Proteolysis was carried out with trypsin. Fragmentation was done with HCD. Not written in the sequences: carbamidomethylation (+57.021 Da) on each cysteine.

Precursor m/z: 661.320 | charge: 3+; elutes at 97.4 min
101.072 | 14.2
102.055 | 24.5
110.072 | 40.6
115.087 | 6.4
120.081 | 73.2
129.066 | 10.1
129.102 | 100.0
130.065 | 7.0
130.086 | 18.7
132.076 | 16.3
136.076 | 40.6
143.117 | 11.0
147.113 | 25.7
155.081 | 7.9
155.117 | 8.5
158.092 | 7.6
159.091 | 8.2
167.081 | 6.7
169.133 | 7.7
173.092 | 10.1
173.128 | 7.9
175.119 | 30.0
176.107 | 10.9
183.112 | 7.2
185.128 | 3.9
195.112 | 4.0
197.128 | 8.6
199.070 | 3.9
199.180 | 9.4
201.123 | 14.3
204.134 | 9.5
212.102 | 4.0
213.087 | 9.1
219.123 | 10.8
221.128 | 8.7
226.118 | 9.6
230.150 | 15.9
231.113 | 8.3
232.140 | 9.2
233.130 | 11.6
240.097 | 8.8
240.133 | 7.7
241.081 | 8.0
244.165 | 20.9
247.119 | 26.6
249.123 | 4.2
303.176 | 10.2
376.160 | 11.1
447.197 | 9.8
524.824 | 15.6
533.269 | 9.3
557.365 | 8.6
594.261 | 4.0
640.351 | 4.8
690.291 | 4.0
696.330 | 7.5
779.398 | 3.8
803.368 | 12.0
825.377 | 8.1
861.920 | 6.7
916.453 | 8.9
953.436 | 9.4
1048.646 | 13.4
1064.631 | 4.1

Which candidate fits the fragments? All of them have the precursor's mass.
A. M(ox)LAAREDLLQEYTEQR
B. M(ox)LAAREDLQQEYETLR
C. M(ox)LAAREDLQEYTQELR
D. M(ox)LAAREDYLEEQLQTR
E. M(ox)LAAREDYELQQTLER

A.

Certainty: strong
Labelled peaks: 136.076: Imm-Y | 175.119: y1 | 102.055: Imm-E | 101.072: Imm-Q | 803.368: b7 | 233.130: a2 | 303.176: y2 | 953.436: y7 | 533.269: y4 | 916.453: b8 | 197.128: b2-CH4SO | 825.377: y6 | 158.092: y1-NH3 | 696.330: y5